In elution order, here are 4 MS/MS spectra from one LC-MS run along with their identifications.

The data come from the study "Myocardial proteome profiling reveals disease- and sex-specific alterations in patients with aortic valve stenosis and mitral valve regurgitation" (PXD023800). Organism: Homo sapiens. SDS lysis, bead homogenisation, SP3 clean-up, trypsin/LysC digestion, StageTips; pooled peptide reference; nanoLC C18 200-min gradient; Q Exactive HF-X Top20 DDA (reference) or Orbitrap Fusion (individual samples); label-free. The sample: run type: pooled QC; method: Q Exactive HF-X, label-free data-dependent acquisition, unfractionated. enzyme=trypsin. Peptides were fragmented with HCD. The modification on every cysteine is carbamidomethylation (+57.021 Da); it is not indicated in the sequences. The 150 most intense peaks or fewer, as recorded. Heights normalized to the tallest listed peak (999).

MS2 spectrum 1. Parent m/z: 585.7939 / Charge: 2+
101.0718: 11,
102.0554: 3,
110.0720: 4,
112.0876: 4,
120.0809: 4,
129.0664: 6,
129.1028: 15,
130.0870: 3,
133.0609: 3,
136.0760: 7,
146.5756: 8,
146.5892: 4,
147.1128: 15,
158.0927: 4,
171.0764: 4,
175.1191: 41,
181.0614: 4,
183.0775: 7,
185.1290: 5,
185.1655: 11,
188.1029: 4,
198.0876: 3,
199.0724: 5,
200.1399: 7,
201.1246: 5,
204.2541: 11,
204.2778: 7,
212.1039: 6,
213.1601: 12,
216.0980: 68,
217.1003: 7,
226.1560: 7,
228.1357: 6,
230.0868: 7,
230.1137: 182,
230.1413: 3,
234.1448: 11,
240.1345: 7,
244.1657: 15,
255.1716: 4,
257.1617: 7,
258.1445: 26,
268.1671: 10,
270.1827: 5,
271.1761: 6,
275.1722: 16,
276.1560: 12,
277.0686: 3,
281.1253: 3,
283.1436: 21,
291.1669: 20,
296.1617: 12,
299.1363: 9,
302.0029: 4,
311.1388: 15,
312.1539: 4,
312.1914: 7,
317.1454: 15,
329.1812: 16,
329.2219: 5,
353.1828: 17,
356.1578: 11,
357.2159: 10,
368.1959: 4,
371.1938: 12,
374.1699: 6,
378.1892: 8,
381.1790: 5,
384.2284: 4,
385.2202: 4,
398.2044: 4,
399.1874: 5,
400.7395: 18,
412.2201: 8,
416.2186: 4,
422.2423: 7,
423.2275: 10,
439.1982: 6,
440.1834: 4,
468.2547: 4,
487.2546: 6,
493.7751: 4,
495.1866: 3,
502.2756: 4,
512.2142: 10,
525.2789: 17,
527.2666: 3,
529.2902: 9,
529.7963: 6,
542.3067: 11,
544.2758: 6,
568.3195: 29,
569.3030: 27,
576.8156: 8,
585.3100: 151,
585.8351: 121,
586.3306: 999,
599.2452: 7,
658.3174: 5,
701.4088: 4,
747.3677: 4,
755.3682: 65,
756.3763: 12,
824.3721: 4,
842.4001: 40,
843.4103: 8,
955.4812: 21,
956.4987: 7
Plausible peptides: {"TNLSPNGGGEPK": "confident, 99%"}
Identified fragments:
y1 147.1128
y2 244.1657
y5 487.2546
y6 544.2758
y7 658.3174
y8 755.3682
y8^2 378.1892
y9 842.4001
y10 955.4812
b2 216.0980
b3 329.1812
b4 416.2186
y1-H2O 129.1028
y1-NH3 130.0870
y2-H2O 226.1560
y4-H2O 412.2201
b2-H2O 198.0876
b2-NH3 199.0724
b3-NH3 312.1539
b4-H2O 398.2044
b4-NH3 399.1874
a2 188.1029
internal SPN-H2O 281.1253
internal SPN 299.1363
internal SPNG 356.1578
internal PNGGGE 512.2142
immonium E 102.0554
b2 iso1 217.1003
y8 iso1 756.3763
y9 iso1 843.4103

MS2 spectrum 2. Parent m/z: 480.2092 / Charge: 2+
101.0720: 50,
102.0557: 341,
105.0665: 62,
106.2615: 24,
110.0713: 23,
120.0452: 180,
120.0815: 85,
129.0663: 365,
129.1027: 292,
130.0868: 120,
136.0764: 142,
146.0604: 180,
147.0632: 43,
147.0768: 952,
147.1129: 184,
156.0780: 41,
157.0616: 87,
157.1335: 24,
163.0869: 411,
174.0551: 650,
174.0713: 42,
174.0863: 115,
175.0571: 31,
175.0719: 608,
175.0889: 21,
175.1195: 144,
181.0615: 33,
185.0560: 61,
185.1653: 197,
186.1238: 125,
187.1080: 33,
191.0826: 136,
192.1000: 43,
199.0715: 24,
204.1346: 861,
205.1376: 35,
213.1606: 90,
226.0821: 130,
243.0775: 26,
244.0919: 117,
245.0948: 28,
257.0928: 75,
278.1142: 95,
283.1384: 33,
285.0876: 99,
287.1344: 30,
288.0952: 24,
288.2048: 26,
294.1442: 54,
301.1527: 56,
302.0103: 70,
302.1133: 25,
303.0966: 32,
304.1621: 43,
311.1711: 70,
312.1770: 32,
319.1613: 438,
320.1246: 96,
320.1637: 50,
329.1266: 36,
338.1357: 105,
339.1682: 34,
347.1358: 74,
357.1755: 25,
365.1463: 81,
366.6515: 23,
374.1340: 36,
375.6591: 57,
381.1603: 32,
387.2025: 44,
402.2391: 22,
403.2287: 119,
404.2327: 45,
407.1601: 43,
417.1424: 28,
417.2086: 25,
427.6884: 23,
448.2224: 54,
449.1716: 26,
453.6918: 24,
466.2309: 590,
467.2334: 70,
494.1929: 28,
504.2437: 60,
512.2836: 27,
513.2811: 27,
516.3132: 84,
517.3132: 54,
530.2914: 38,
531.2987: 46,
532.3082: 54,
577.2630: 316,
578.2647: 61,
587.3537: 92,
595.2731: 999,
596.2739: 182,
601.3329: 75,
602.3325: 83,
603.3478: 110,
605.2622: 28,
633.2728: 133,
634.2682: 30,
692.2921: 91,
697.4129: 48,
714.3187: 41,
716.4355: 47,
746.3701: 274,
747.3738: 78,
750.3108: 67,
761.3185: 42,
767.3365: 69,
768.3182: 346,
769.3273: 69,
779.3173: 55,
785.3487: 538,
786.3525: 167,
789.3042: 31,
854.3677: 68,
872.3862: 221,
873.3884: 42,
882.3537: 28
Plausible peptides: {"SSW(kyn)EFDGK": "fairly confident, 90%"}
Identified fragments:
y1 147.1129
y2 204.1346
y3 319.1613
y4 466.2309
y5 595.2731
y6 785.3487
y7 872.3862
b2 175.0719
b3 365.1463
b4 494.1929
y1-H2O 129.1027
y1-NH3 130.0868
y2-H2O 186.1238
y2-NH3 187.1080
y3-H2O 301.1527
y4-H2O 448.2224
y5-H2O 577.2630
y6-H2O 767.3365
y6-NH3 768.3182
y7-H2O 854.3677
y7-H2O^2 427.6884
b2-H2O 157.0616
b3-H2O 347.1358
a2 147.0768
internal SW(kyn) 278.1142
internal W(kyn)E-H2O 302.1133
internal W(kyn)E 320.1246
internal SW(kyn)E 407.1601
immonium E 102.0557
immonium F 120.0815
y2 iso1 205.1376
y3 iso1 320.1637
y4 iso1 467.2334
y5-H2O iso1 578.2647
y5 iso1 596.2739
y6-NH3 iso1 769.3273
y6 iso1 786.3525
y7 iso1 873.3884

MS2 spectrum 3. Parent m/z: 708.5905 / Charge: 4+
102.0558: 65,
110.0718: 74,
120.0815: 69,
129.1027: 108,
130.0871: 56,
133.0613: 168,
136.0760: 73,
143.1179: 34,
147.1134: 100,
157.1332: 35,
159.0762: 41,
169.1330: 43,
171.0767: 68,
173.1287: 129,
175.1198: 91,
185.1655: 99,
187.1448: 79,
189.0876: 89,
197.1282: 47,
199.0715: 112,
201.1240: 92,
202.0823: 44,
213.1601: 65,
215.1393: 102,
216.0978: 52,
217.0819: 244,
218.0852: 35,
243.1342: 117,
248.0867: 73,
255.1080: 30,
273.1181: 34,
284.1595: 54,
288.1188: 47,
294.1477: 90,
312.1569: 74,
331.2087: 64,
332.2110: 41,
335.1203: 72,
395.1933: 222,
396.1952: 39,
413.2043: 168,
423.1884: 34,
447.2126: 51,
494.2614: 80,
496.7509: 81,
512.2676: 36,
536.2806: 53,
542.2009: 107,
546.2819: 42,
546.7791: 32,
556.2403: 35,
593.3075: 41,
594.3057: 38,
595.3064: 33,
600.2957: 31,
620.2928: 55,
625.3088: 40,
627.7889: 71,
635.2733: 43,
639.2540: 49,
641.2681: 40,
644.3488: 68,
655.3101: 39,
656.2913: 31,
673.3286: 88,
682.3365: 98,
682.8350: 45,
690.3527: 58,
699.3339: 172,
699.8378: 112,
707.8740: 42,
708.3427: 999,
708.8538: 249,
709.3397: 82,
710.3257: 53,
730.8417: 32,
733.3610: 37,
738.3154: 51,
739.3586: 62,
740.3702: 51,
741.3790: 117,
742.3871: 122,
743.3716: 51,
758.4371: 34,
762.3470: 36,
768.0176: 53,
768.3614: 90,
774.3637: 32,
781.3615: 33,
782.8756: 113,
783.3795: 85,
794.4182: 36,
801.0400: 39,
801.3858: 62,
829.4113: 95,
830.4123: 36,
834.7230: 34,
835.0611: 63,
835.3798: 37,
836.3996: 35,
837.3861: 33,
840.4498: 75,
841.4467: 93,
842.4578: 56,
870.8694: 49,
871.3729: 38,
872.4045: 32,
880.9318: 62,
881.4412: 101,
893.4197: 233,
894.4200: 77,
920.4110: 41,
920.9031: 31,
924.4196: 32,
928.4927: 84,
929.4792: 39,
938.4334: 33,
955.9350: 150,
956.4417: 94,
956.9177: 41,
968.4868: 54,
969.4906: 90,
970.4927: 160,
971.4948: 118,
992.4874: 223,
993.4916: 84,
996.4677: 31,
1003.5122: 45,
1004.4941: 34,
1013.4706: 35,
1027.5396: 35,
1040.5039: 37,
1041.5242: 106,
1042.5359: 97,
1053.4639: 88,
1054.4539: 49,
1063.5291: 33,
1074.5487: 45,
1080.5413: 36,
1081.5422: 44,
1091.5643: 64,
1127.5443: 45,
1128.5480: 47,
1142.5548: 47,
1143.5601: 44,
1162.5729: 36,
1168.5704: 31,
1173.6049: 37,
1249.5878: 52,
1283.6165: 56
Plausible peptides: {"ESITVGW(diox)HEPVSNGGSAVVGYHLEM(ox)K": "fairly confident, 85%", "none of these": "doubtful, 15%"}
Identified fragments:
y1 147.1134
y2 294.1477
y3 423.1884
y4 536.2806
y5 673.3286
y6 836.3996
y7 893.4197
y7^2 447.2126
y8 992.4874
y8^2 496.7509
y9 1091.5643
y9^2 546.2819
y10 1162.5729
y11^2 625.3088
y13^2 682.3365
y14^2 739.3586
y15^2 782.8756
y17^2 880.9318
y21^3 768.0176
y22^3 801.0400
y23^3 834.7230
b2 217.0819
b16^2 835.3798
b18^2 920.4110
y1-H2O 129.1027
y1-NH3 130.0871
y5-H2O 655.3101
y8-CH4SO 928.4927
y9-NH3 1074.5487
y14-NH3^2 730.8417
y15-NH3^2 774.3637
y17-NH3^2 872.4045
b2-H2O 199.0715
b3-H2O 312.1569
b4-H2O 413.2043
b5-H2O 512.2676
b8-H2O 924.4196
b9-H2O 1053.4639
b11-H2O 1249.5878
a1 102.0558
a2 189.0876
internal GGS 202.0823
internal GSA 216.0978
internal GGSA 273.1181
internal PVS 284.1595
internal GW(diox)HE 542.2009
immonium H 110.0718
immonium Y 136.0760
b2 iso1 218.0852
y9^2 iso1 546.7791
y13^2 iso1 682.8350
y15^2 iso1 783.3795
y23^3 iso1 835.0611
y17^2 iso1 881.4412
y7 iso1 894.4200
y8 iso1 993.4916

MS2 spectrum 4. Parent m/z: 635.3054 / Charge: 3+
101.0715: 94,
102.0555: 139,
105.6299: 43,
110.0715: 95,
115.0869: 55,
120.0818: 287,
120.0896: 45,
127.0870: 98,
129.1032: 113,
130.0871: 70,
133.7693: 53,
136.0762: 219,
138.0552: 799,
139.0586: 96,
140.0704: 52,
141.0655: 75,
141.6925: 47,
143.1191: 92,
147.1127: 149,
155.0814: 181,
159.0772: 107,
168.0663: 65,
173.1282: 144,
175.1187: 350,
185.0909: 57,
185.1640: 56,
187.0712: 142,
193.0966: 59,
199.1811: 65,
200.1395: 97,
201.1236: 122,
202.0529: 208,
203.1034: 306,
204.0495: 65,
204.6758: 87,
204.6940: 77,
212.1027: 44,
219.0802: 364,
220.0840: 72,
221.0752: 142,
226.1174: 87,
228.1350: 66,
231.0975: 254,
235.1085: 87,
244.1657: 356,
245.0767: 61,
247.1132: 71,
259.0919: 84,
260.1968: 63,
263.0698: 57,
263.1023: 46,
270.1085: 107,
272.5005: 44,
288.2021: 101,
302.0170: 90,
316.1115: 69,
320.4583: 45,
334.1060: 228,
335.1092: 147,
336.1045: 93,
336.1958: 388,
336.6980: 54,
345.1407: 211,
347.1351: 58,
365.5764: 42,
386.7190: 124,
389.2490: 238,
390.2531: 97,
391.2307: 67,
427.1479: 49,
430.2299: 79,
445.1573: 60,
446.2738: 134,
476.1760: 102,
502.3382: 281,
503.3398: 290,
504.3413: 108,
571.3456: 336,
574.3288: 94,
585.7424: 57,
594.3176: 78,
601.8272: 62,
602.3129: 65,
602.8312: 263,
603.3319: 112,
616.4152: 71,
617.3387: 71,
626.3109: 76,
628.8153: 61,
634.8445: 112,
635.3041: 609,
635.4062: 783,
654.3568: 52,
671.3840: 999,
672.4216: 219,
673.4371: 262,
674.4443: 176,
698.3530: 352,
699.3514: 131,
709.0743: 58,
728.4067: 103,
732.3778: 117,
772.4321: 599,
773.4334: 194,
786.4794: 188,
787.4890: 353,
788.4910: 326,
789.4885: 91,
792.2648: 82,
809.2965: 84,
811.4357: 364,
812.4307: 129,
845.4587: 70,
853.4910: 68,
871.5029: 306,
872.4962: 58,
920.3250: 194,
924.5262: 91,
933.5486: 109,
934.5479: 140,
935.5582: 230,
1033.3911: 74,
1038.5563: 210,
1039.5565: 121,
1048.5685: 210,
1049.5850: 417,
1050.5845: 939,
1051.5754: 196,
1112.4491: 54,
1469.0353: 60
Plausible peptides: {"ADEEEW(diox)QIVTPQTGLR": "fairly confident, 85%", "none of these": "doubtful, 15%"}
Identified fragments:
y1 175.1187
y2 288.2021
y4 446.2738
y5 574.3288
y6 671.3840
y6^2 336.1958
y7 772.4321
y7^2 386.7190
y8 871.5029
b2 187.0712
b3 316.1115
b4 445.1573
b6 792.2648
b7 920.3250
y6-NH3 654.3568
y8-H2O 853.4910
b4-H2O 427.1479
a2 159.0772
precursor^3 635.3041
internal EW(diox)Q 476.1760
immonium Q 101.0715
immonium E 102.0555
y6^2 iso1 336.6980
y7 iso1 773.4334